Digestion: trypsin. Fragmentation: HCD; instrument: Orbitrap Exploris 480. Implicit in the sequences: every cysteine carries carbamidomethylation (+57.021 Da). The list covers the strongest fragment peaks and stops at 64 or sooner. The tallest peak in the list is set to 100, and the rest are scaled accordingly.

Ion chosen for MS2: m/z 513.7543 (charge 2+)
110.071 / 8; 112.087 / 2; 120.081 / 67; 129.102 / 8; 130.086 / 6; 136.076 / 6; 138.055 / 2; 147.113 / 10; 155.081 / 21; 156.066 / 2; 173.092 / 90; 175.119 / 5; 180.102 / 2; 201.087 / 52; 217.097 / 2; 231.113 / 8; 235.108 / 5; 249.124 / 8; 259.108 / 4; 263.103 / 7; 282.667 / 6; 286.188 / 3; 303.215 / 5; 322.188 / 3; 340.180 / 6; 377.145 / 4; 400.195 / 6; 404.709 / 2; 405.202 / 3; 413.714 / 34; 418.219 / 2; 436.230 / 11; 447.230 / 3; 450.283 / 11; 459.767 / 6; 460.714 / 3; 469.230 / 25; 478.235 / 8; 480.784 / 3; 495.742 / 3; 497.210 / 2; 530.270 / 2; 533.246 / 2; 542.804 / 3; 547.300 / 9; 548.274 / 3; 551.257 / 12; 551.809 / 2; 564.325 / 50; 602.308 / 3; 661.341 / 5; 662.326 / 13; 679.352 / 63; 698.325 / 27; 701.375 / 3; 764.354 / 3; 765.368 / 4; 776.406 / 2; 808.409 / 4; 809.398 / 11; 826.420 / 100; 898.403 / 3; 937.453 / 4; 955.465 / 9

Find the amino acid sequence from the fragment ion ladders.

From precursor m/z 513.7543 and charge 2+, the neutral mass comes to 1025.494 Da.

For the y series, read from the C-terminus and start from water plus a proton (19.018):
y1 147.113: +128.095 = K
y2 303.215: +156.102 = R
y3 450.283: +147.068 = F
y4 564.325: +114.042 = N
y5 679.352: +115.027 = D
y6 826.420: +147.068 = F
y7 955.465: +129.045 = E
MH+ minus the last y ion: 71.04 = A

AEFDNFRK, calculated mass 1025.493 Da, is the peptide that was matched.

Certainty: 99%
Peaks accounted for: y1 147.11, y2 303.22, y3 450.28, y4 564.33, y4++ 282.67, y5 679.35, y5++ 340.18, y6 826.42, y6++ 413.71, y7 955.47, y7++ 478.24, b2 201.09, y1-H2O 129.10, y1-NH3 130.09, y2-NH3 286.19, y4-NH3 547.30, y5-H2O 661.34, y5-NH3 662.33, y6-H2O 808.41, y6-NH3 809.40, y6-H2O++ 404.71, y6-NH3++ 405.20, y7-H2O 937.45, y7-H2O++ 469.23, a2 173.09, int. FD-CO 235.11, int. FD 263.10, int. FDN 377.15, int. NFR 418.22, int. DNFR 533.25, imm(R-NH3) 112.09, imm(F) 120.08